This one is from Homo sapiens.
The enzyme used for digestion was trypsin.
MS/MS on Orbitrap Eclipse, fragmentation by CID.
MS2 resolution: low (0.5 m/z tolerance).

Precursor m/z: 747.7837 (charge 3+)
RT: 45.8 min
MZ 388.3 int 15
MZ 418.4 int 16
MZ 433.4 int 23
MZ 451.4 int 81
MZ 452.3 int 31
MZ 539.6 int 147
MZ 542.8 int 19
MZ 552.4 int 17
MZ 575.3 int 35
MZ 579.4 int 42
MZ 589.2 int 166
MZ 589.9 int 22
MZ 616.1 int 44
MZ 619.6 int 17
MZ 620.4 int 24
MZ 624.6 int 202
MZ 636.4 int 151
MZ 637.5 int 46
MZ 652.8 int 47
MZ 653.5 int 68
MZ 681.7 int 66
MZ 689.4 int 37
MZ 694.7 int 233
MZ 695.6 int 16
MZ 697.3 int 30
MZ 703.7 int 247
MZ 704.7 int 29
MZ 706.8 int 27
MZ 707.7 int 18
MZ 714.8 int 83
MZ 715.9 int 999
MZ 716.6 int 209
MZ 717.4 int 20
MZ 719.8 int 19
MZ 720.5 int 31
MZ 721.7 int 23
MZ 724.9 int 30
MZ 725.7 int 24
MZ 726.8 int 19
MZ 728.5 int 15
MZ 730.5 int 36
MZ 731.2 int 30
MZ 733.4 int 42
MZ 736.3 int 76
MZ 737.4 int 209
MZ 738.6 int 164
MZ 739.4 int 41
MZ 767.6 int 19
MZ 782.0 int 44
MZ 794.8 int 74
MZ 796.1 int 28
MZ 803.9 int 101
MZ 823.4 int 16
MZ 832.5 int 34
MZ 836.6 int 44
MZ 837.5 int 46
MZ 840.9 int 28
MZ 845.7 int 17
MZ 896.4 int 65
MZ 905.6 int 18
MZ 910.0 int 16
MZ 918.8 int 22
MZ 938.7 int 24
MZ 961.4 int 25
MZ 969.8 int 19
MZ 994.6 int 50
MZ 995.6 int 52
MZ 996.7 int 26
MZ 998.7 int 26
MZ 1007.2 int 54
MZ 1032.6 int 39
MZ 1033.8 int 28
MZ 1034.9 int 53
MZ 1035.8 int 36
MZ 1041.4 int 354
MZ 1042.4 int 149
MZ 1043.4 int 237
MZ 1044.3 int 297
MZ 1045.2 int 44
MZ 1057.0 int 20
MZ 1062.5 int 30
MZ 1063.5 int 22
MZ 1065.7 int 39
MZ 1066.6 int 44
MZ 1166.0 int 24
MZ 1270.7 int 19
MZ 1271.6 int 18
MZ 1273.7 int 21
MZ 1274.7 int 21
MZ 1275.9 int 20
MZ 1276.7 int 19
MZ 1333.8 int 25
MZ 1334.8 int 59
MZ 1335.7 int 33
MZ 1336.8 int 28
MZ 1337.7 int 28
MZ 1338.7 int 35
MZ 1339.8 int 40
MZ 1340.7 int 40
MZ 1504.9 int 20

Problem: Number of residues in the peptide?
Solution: Residue count: 14.

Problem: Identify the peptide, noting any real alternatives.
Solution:
* [+304.2071]-K[+304.2071]GPGEVAGTVTGQK[+304.2071] [99%]

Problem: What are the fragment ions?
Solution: y1 = 451.4, y2 = 579.4, y3 = 636.4, y5 = 836.6, y7 = 994.6, y8 = 1065.7, b5²⁺ = 539.6, b6²⁺ = 589.2, b7²⁺ = 624.6, b9²⁺ = 703.7, b11²⁺ = 803.9, b9-H2O²⁺ = 694.7, y4 or b1 = 737.4, y1 13C = 452.3, y3 13C = 637.5

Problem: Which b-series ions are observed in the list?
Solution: b5, b6, b7, b9 and b11.

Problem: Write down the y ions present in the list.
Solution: y1, y2, y3, y5, y7 and y8.

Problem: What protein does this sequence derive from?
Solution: N(6)-adenosine-methyltransferase catalytic subunit METTL3 (METTL3, Q86U44), residues 164 to 177.

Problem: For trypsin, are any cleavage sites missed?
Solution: The chain stayed uncut after K1, which makes 1.